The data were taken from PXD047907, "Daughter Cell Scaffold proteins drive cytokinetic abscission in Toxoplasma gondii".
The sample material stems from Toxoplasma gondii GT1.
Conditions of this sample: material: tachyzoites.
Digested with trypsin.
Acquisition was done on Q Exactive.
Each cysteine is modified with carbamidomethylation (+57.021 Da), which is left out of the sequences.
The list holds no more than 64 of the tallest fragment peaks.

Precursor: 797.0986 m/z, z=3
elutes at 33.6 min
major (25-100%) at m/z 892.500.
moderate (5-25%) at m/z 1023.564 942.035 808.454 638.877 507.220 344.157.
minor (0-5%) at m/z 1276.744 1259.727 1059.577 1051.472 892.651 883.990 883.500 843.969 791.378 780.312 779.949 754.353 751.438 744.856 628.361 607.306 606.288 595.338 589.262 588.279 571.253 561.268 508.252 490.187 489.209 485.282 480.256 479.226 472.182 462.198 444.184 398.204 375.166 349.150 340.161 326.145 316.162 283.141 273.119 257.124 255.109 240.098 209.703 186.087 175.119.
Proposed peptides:
* SANAYVPAGGPGAPAGSPLLRPAAAR [90%]
Modified residues: none
Error: +3.2 ppm
Cleavages seen: 11 of 25
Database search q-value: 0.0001
Protein: Protein transport protein SEC23 (TGGT1_291680, S7VXH0)
Position in protein: 218-243
Precursor neutral mass: 2388.274 Da
Residues the ladder does not order: S1-N3, P11-A13, P14-R21, P22-A25
Ions assigned:
y1	175.119
int(AN)	186.087
b3-H2O	255.109
int(ANA)	257.124
b3	273.119
int(PAGG)	283.141
a4	316.162
b4-H2O	326.145
b4	344.157
int(NAY)	349.150
a5	479.226
y5	485.282
b5-H2O	489.209
b5	507.220
b6-H2O	588.279
b6-NH3	589.262
b6	606.288
y13^2	638.877
y16^2	751.438
y17^2	779.949
y18^2	808.454
y19^2	843.969
y20-H2O^2	883.500
y20-NH3^2	883.990
y20^2	892.500
y21^2	942.035
y22^2	1023.564
y13-NH3	1259.727
y13	1276.744